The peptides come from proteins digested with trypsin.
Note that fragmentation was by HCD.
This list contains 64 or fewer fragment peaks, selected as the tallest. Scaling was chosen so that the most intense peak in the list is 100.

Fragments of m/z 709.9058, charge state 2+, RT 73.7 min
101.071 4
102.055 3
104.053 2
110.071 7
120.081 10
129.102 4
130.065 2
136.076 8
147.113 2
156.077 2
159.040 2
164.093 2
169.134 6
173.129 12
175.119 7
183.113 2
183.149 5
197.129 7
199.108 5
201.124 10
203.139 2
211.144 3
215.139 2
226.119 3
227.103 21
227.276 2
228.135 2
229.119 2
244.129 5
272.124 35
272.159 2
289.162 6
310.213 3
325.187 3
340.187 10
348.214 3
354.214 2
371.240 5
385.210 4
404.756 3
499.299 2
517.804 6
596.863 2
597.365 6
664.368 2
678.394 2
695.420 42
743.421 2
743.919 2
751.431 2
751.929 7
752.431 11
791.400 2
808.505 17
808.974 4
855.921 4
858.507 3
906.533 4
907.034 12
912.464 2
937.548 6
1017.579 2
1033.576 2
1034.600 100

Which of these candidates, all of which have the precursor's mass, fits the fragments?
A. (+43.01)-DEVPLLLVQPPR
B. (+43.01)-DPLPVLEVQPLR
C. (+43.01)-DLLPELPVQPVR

C. Matched fragment ions of the b and y series: 2 for A, 3 for B and 13 for C.

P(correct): 0.85
Assigned peaks: 175.119 -> y1, 371.240 -> y3, 499.299 -> y4, 695.420 -> y6, 348.214 -> y6++, 808.505 -> y7, 404.756 -> y7++, 937.548 -> y8, 1034.600 -> y9, 517.804 -> y9++, 159.040 -> b1, 272.124 -> b2, 385.210 -> b3, 354.214 -> y3-NH3, 678.394 -> y6-NH3, 1017.579 -> y9-NH3, 244.129 -> a2, 169.134 -> internal PV-CO, 183.149 -> internal LP-CO, 197.129 -> internal PV, 199.108 -> internal PE-CO, 211.144 -> internal LP, 226.119 -> internal QP, 227.103 -> internal PE, 228.135 -> internal VQ, 310.213 -> internal LPV, 325.187 -> internal PVQ, 340.187 -> internal LPE, 664.368 -> internal PELPVQ, 101.071 -> Q immonium, 102.055 -> E immonium